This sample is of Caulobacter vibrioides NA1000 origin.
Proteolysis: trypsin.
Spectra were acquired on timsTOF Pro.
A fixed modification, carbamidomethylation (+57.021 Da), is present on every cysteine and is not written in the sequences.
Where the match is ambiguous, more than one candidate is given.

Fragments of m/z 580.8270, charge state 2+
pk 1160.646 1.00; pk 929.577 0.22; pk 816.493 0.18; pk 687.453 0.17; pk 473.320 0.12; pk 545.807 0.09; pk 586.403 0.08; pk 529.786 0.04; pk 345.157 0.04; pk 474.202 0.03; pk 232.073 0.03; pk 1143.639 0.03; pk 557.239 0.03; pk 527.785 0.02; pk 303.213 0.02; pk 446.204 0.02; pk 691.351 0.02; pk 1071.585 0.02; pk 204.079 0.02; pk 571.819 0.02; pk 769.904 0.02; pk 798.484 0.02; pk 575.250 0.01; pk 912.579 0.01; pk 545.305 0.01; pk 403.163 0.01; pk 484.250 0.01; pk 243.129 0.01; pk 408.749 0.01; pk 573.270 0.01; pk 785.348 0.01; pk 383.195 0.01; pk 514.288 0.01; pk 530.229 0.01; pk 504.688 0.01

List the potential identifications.
1) ACLETIGLKR	firm

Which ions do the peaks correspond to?
* 303.213 = y2
* 473.320 = y4
* 586.403 = y5
* 687.453 = y6
* 816.493 = y7
* 408.749 = y7++
* 929.577 = y8
* 545.305 = y9++
* 232.073 = b2
* 345.157 = b3
* 474.202 = b4
* 575.250 = b5
* 798.484 = y7-H2O
* 1071.585 = y9-H2O
* 557.239 = b5-H2O
* 204.079 = a2
* 446.204 = a4
* 571.819 = precursor-H2O++
* 1160.646 = precursor
* 403.163 = internal-CLE

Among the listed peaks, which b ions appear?
b2, b3, b4 and b5.

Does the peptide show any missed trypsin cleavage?
1, C-terminal to K9.